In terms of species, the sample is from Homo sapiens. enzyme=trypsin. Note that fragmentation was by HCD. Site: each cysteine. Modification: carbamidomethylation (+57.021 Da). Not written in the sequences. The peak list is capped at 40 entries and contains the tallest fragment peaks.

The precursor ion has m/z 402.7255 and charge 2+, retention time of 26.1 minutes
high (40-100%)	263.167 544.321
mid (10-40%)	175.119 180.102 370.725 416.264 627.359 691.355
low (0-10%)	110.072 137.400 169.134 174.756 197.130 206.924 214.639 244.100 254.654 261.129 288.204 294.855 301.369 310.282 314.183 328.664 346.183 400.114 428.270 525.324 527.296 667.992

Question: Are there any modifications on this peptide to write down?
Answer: Yes. Reportable: oxidation on M2.

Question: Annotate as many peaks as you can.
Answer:
175.119: y1
197.130: b2-CH4SO
261.129: b2
288.204: y2
314.183: y5-CH4SO^2
346.183: y5^2
370.725: parent-CH4SO^2
416.264: y3
527.296: y4-NH3
544.321: y4
627.359: y5-CH4SO
691.355: y5

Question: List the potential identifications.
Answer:
#1 LM[Oxidation]QQLR 0.98

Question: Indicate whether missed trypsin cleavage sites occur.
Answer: No missed sites.

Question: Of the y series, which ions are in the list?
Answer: y1, y2, y3, y4 and y5.

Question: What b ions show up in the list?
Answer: b2.